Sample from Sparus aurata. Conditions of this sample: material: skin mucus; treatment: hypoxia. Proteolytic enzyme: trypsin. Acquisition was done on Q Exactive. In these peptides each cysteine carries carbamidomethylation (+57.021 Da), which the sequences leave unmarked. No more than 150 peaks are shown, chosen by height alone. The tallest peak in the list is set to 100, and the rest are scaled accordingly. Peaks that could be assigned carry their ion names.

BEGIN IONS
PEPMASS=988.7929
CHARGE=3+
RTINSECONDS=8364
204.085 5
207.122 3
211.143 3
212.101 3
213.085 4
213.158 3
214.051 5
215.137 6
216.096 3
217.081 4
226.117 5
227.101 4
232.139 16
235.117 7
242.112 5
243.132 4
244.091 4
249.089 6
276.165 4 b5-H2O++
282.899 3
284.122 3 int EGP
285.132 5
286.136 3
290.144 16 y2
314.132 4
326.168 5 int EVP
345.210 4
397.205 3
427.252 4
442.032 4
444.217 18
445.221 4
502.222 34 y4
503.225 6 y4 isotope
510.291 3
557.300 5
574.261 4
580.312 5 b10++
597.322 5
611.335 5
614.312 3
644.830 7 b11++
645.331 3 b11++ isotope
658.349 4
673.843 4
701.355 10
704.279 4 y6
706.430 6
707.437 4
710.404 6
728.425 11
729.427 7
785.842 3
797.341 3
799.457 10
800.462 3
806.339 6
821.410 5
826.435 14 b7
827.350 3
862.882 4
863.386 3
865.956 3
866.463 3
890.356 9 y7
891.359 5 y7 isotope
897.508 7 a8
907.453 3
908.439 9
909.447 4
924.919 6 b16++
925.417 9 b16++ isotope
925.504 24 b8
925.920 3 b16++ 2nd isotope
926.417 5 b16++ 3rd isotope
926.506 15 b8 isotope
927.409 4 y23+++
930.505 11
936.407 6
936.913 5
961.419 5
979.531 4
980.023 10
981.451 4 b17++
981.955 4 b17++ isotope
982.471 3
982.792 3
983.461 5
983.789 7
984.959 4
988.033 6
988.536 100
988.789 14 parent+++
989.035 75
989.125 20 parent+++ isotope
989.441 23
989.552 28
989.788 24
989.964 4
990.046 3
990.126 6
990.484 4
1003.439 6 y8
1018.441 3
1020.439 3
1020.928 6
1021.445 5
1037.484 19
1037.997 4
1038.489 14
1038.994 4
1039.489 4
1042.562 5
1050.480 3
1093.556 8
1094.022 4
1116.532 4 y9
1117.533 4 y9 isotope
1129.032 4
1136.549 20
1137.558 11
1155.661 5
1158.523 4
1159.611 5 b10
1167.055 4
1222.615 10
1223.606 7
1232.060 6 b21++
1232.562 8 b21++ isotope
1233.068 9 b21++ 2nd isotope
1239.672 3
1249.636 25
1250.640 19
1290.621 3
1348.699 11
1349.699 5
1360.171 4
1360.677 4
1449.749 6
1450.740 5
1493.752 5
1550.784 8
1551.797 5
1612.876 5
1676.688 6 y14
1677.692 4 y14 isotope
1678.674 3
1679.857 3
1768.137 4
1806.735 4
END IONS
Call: ALDRLQEVPHEGPMCDLLWSDPDDR [very likely, 90%]
Modifications: only the fixed ones; Mass error: +0.9 ppm; Explained intensity: 24%; Backbone bonds with an ion: 11 of 24; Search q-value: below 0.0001; Neutral mass: 2963.357 Da; Order not shown by the fragments: A1-L2, D3-E7, P9-H10, G12-D16, S20-D21, P22-D23, D24-R25